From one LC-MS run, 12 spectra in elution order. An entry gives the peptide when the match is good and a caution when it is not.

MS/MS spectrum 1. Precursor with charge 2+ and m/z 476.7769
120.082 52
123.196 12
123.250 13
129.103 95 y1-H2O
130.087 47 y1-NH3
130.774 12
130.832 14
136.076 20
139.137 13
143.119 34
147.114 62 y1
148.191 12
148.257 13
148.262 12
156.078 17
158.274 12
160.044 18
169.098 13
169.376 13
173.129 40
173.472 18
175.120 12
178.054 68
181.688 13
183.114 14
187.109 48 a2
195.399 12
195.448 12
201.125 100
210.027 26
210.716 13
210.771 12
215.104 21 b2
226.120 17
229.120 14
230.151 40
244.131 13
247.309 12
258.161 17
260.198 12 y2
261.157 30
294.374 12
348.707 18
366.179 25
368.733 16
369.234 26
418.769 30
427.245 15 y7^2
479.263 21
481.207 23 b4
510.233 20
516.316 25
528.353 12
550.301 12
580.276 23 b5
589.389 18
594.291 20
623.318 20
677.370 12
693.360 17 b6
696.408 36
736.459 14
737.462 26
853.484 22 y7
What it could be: {"VDEHVLIK": "99%"}
Modifications: none
Chemical formula: C43H73N11O13
Monoisotopic mass: 951.5389 Da
Mass error: +0.3 ppm
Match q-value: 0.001
From protein: Hemerythrin HHE cation binding domain protein (KsCSTR_40340, Q1Q7N9)
Species: Kuenenia stuttgartiensis
Residues whose order the peaks leave open: E3-H4

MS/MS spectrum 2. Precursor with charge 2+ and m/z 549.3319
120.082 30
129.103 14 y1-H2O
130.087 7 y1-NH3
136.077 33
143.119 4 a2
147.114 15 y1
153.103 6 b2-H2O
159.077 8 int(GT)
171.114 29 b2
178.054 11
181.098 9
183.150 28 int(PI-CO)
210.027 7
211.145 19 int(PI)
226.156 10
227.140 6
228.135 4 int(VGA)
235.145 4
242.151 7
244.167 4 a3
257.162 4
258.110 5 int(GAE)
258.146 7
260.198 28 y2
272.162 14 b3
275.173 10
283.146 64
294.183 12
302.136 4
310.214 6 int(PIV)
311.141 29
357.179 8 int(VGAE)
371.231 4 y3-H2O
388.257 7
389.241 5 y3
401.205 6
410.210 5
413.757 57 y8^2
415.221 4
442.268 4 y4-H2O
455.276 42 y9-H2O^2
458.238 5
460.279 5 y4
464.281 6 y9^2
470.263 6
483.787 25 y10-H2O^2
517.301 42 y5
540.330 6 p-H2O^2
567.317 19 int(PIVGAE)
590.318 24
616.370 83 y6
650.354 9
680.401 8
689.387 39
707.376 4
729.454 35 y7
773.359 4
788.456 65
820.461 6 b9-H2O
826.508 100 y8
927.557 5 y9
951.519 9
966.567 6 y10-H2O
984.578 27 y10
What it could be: {"IGTPIVGAEIK": "99%"}
Modifications: none
Chemical formula: C50H88N12O15
Monoisotopic mass: 1096.6492 Da
Mass error: +0.0 ppm
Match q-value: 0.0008
Residues whose order the peaks leave open: none

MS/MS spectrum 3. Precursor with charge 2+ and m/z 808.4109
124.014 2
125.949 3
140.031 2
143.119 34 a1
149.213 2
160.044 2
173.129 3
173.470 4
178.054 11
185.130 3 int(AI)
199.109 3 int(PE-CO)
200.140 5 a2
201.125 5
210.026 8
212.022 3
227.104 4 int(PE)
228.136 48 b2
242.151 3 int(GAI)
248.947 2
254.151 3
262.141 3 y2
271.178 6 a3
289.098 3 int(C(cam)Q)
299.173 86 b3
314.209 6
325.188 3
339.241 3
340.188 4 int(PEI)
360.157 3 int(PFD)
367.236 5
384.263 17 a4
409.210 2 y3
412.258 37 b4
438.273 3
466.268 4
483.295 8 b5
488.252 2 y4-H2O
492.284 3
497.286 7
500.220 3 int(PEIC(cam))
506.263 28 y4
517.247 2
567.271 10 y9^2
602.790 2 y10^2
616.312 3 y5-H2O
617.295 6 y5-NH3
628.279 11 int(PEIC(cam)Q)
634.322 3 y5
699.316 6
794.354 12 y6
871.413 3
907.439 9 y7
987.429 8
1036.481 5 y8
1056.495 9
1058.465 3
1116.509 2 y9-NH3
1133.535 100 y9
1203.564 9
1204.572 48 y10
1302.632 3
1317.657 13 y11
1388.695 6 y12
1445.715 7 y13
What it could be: {"(cam)-LGAIAPEIC(cam)QPFDK": "85%"}
Modifications: carbamidomethylation on the N-terminus and carbamidomethylation on C9
Chemical formula: C72H114N18O22S
Monoisotopic mass: 1614.8076 Da
Mass error: -0.2 ppm
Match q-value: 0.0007
From protein: 3-oxoacyl-[acyl-carrier-protein] synthase 2 (fabF, Q1Q2X4)
Species: Kuenenia stuttgartiensis
Residues whose order the peaks leave open: D13-K14

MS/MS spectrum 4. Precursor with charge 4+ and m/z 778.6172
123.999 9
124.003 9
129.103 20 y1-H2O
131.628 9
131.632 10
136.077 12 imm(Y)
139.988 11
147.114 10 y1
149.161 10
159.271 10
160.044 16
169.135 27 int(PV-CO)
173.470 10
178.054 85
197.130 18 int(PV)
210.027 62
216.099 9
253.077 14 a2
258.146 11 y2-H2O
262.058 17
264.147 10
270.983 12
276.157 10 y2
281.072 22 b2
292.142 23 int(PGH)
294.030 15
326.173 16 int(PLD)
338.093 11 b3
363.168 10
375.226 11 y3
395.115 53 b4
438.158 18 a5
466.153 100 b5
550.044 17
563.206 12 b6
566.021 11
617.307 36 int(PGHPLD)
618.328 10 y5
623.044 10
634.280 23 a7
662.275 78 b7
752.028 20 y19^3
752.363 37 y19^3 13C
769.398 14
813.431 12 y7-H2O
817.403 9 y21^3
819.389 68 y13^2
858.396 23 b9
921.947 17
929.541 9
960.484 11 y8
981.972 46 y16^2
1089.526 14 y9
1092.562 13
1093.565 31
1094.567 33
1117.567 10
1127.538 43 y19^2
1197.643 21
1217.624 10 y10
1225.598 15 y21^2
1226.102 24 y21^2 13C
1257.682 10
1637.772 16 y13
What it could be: {"C(pyrocam)HGGAPVPVPGHPLDPC(cam)YKEENVGWVEK": "75%"}

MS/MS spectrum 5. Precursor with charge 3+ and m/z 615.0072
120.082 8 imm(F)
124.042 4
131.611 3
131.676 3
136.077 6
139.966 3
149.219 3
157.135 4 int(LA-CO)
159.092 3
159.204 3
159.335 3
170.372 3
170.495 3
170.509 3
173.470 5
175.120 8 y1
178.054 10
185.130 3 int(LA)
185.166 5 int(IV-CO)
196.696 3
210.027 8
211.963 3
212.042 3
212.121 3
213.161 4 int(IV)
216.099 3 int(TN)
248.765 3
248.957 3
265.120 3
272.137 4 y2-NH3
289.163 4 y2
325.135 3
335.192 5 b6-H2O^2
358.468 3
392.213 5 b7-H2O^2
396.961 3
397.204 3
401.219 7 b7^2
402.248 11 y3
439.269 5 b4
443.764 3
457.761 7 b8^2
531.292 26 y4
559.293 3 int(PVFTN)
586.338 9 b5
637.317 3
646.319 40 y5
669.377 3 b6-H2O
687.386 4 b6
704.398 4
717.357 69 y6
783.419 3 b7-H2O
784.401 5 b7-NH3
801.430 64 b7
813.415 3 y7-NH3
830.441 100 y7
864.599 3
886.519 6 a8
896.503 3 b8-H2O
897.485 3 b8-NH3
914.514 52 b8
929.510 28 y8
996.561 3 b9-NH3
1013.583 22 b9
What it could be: {"(cam)-KGPVFTNIVLADEINR": "65%"}

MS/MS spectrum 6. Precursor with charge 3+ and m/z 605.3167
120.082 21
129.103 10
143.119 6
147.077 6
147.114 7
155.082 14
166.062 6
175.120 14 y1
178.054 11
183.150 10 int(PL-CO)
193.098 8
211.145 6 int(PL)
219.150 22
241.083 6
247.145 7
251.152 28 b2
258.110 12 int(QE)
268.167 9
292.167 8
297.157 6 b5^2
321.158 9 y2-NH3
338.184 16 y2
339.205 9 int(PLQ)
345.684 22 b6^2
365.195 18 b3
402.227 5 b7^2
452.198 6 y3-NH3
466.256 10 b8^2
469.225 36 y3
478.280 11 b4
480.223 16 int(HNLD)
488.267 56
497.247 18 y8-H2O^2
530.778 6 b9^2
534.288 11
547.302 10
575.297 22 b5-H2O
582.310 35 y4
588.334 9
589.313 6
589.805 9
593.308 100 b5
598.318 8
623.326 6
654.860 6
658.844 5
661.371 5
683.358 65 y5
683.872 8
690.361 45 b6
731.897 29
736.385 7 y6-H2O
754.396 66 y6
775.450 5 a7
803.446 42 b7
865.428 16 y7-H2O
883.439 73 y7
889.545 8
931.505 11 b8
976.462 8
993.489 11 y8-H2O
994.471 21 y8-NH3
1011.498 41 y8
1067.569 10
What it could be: {"IHNLDPLQEATLMYR": "99%"}
Modifications: none
Chemical formula: C80H128N22O24S
Monoisotopic mass: 1812.9193 Da
Mass error: +5.0 ppm
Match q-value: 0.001
From protein: Hemerythrin HHE cation binding domain protein (KsCSTR_40340, Q1Q7N9)
Species: Kuenenia stuttgartiensis
Residues whose order the peaks leave open: I1-H2

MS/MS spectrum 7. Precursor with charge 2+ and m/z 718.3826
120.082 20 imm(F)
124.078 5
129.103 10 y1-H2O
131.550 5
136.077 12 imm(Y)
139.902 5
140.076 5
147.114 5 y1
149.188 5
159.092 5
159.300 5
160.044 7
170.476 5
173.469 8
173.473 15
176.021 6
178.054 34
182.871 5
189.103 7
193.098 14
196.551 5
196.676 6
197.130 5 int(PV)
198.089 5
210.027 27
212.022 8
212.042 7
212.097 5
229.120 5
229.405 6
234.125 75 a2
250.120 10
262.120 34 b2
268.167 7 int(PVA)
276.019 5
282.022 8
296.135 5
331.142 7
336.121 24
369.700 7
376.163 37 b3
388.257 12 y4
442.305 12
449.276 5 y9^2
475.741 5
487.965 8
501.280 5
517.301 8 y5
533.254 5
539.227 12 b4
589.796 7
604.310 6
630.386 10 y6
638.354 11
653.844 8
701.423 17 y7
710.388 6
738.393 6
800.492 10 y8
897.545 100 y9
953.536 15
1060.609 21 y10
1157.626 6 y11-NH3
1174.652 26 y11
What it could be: {"(cam)-GFNYPVALEGALK": "70%"}

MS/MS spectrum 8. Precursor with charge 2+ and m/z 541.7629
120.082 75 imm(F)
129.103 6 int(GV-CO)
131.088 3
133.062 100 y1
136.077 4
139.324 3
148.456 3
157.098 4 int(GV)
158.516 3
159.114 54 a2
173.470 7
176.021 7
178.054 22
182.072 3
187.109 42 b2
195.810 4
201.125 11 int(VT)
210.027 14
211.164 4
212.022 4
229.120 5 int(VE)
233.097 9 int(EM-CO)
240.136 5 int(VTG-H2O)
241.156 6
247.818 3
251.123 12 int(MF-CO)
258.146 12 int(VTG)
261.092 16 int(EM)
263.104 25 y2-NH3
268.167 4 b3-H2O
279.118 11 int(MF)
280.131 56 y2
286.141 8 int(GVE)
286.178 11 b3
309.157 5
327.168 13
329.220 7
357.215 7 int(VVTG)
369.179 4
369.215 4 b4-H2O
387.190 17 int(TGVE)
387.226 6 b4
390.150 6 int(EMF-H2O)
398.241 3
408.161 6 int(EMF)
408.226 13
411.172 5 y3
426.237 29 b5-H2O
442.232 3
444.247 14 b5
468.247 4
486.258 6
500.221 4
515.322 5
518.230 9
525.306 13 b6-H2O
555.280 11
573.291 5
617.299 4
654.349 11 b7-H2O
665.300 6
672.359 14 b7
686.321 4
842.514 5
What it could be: {"SVVTGVEMFN": "99%"}
Modifications: none
Chemical formula: C47H75N11O16S
Monoisotopic mass: 1081.5114 Da
Mass error: -0.1 ppm
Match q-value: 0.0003
Residues whose order the peaks leave open: S1-V2, V6-E7

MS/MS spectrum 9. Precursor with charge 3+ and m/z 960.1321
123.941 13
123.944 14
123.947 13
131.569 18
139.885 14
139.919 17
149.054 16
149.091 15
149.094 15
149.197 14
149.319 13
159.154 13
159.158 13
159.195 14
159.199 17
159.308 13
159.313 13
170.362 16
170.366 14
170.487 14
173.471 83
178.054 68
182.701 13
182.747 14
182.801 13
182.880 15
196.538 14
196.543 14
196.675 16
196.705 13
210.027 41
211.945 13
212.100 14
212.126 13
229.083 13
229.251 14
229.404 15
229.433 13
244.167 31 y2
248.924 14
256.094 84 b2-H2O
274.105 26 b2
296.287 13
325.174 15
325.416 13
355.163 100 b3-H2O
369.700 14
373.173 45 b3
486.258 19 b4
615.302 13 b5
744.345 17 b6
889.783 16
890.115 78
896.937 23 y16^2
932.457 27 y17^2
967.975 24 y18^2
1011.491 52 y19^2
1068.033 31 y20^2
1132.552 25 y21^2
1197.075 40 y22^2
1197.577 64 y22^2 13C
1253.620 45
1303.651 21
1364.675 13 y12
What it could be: {"(cam)-DTVIEELSAAGIEEGFSDKEAEKEPK": "30%", "D(cam)TVIEELSAAGIEEGFSDKEAEKEPK": "5%"}

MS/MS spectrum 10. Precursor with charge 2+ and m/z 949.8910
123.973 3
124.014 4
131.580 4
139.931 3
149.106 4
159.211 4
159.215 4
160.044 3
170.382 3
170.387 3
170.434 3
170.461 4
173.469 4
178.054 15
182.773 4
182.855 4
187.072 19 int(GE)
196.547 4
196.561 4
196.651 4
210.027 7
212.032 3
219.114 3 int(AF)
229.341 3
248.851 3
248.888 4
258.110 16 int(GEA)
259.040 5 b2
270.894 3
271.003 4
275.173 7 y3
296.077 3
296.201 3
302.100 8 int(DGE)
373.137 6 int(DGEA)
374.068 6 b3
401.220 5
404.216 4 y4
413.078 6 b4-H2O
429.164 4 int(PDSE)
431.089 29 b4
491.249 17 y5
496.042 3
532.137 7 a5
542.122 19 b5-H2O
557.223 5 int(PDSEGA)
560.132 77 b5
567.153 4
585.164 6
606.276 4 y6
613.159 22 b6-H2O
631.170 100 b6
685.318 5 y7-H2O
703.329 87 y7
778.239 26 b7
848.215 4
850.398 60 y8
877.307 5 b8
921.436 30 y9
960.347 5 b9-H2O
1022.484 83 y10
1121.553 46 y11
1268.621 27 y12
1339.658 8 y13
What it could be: {"C(pyrocam)DDGEAFVTAFPDSEGAK": "75%"}

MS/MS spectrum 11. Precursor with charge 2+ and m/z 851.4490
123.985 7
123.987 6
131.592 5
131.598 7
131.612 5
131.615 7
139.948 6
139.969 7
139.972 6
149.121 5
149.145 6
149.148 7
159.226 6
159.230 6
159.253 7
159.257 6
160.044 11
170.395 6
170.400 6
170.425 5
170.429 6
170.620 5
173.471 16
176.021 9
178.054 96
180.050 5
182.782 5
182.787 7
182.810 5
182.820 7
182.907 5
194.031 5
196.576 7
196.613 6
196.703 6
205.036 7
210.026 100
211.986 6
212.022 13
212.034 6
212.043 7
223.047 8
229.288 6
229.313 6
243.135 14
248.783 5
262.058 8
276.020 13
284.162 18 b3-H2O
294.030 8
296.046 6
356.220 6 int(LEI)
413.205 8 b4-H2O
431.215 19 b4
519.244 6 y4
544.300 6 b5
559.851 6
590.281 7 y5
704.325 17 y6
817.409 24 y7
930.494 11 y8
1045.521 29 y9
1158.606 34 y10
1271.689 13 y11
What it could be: {"STLEILDIINAED(cam)AK": "40%", "STLEILDIINAE(cam)DAK": "30%"}

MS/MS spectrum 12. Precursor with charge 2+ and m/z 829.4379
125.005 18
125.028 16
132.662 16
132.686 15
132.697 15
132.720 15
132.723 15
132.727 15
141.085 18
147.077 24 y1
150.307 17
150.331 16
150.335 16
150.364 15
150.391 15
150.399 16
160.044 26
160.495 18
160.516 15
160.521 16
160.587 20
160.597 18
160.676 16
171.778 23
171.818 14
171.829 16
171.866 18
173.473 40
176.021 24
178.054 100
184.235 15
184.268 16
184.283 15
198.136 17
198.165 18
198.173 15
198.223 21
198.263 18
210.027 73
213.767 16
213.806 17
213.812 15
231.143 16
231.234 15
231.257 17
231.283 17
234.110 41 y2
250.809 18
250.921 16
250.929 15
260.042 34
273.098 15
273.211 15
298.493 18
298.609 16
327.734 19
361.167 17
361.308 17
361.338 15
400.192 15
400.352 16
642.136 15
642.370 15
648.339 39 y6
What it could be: {"VGQWAIAIGNPFGLSQ": "50%"}

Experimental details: Material from Candidatus Kuenenia stuttgartensis was analysed. Conditions of this sample: run type: fraction series; strain: CSTR1; material: cell extract; extract: size exclusion fraction F18 (0.5 mL); fraction: F18. Proteolysis: trypsin. Instrument used: Orbitrap Fusion. Fragmentation used: HCD.